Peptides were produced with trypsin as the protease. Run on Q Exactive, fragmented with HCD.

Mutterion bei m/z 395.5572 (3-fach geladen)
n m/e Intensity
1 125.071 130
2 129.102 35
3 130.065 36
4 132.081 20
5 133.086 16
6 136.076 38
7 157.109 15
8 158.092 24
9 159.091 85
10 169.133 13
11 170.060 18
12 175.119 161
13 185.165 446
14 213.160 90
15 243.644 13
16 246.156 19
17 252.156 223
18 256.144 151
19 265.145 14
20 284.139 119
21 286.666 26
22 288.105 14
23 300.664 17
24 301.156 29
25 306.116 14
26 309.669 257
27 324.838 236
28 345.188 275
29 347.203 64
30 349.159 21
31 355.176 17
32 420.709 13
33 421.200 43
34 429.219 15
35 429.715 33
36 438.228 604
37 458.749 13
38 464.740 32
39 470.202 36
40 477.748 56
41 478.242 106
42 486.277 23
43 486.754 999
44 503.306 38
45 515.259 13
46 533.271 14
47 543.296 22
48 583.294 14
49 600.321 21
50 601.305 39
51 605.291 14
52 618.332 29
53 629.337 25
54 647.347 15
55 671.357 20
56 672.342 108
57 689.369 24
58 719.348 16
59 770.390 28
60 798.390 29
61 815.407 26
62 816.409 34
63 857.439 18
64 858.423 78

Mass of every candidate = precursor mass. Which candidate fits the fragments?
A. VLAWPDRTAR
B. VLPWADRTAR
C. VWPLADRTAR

B: VLPWADRTAR. Match counts for b and y ions: 10 for A, 13 for B and 10 for C.

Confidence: 99%
Explained peaks:
- 175.119: y1+
- 246.156: y2+
- 347.203: y3+
- 503.306: y4+
- 252.156: y4++
- 618.332: y5+
- 309.669: y5++
- 689.369: y6+
- 345.188: y6++
- 438.228: y7++
- 486.754: y8++
- 324.838: y8+++
- 543.296: y9++
- 213.160: b2+
- 157.109: y1-H2O+
- 158.092: y1-NH3+
- 486.277: y4-NH3+
- 243.644: y4-NH3++
- 600.321: y5-H2O+
- 601.305: y5-NH3+
- 300.664: y5-H2O++
- 301.156: y5-NH3++
- 671.357: y6-H2O+
- 672.342: y6-NH3+
- 857.439: y7-H2O+
- 858.423: y7-NH3+
- 429.219: y7-H2O++
- 429.715: y7-NH3++
- 477.748: y8-H2O++
- 478.242: y8-NH3++
- 185.165: a2+
- 256.144: int PW-CO
- 284.139: int PW
- 355.176: int PWA
- 470.202: int PWAD
- 159.091: immonium W